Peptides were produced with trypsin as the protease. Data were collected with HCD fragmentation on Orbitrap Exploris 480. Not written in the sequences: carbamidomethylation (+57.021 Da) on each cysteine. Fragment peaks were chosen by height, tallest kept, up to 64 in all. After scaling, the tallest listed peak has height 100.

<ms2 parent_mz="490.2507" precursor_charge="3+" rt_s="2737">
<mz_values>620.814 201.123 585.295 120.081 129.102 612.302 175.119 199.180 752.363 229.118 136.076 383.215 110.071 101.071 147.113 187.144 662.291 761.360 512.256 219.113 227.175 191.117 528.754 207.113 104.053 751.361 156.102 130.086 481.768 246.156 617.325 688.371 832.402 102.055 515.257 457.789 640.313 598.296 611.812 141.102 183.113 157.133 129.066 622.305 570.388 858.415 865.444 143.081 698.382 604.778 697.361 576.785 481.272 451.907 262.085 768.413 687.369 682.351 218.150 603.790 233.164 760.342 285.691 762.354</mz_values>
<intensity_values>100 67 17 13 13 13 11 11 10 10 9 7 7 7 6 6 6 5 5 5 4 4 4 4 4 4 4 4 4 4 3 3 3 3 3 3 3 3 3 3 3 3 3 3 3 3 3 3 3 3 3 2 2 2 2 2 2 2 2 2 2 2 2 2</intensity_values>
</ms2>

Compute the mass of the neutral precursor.
Neutral mass = 3 × (m/z − 1.00728) = 1467.730 Da.

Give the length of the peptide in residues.
Its length is 12 residues.

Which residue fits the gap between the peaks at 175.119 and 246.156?
The gap is 71.037, which matches alanine (A), residue mass 71.037.

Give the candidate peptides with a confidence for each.
DIALREMQEHAR
Reliability: 99%

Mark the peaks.
175.12 [y1] | 246.16 [y2] | 383.22 [y3] | 512.26 [y4] | 640.31 [y5] | 528.75 [y8++] | 585.30 [y9++] | 620.81 [y10++] | 451.91 [y11+++] | 229.12 [b2] | 698.38 [b6] | 622.31 [y5-H2O] | 576.79 [y9-NH3++] | 611.81 [y10-H2O++] | 201.12 [a2] | 101.07 [Imm-Q] | 102.06 [Imm-E] | 104.05 [Imm-M] | 110.07 [Imm-H]
Looks chimeric with: FAVM[+15.9949]NPER (2+), giving 219.11 [b2] | 515.26 [y4] | 662.29 [y5] | 761.36 [y6] | 832.40 [y7]